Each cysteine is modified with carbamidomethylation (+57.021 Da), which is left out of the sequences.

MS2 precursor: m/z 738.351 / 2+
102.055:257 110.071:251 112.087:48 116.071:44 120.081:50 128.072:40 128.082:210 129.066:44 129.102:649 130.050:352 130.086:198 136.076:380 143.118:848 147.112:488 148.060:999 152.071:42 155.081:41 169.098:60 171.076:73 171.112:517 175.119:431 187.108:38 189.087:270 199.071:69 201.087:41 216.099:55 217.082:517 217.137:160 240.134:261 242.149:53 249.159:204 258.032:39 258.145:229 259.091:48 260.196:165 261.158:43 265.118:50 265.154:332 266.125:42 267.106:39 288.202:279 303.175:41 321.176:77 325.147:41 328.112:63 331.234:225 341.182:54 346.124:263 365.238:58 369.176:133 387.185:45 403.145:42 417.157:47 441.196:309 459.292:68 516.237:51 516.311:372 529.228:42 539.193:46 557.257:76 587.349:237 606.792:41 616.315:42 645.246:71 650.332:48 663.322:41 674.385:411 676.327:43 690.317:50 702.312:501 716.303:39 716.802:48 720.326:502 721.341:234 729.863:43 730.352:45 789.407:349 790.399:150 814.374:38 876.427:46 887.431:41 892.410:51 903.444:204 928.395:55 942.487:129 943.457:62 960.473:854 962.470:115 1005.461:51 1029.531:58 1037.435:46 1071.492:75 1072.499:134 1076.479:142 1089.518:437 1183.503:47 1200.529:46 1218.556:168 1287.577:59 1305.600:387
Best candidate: AVSEEGNDSAGGAALK (near certain)
Formula: C59H98N18O26
Monoisotopic mass: 1474.6900 Da
Matched intensity: 54%
Protein: Phosphodiesterase (Pde4d, E9PVU7)
Location: 12-27
Organism: Mus musculus
Marked peaks: 102.06 (imm. E) | 129.07 (int. AG) | 129.10 (y1-H2O) | 130.09 (y1-NH3) | 143.12 (a2) | 147.11 (y1) | 169.10 (int. VS-H2O) | 171.11 (b2) | 187.11 (int. VS) | 189.09 (int. SE-CO) | 199.07 (int. SE-H2O) | 216.10 (int. SAG) | 217.08 (int. SE) | 240.13 (b3-H2O) | 258.15 (b3) | 259.09 (int. EE) | 260.20 (y2) | 328.11 (int. SEE-H2O) | 331.23 (y3) | 346.12 (int. SEE) | 369.18 (b4-H2O) | 387.19 (b4) | 403.15 (int. SEEG) | 459.29 (y5) | 516.31 (y6) | 587.35 (y7) | 674.39 (y8) | 789.41 (y9) | 903.44 (y10) | 943.46 (y11-NH3) | 960.47 (y11) | 1071.49 (y12-H2O) | 1072.50 (y12-NH3) | 1089.52 (y12) | 1218.56 (y13) | 1287.58 (y14-H2O) | 1305.60 (y14)

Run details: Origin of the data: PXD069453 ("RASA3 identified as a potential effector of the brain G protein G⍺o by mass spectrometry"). Source species: Mus musculus. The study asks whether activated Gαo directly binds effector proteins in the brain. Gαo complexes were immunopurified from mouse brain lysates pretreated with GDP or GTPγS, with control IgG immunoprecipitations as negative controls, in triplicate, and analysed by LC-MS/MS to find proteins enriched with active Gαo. Conditions of this sample: material: whole brain lysate immunoprecipitate; treatment: anti-Gαo IP, GDP; dose: 100 µM nucleotide; extract: gel plug in-gel tryptic digest. Peptides were generated by digestion with trypsin. Which instrument and fragmentation? Q Exactive Plus and HCD.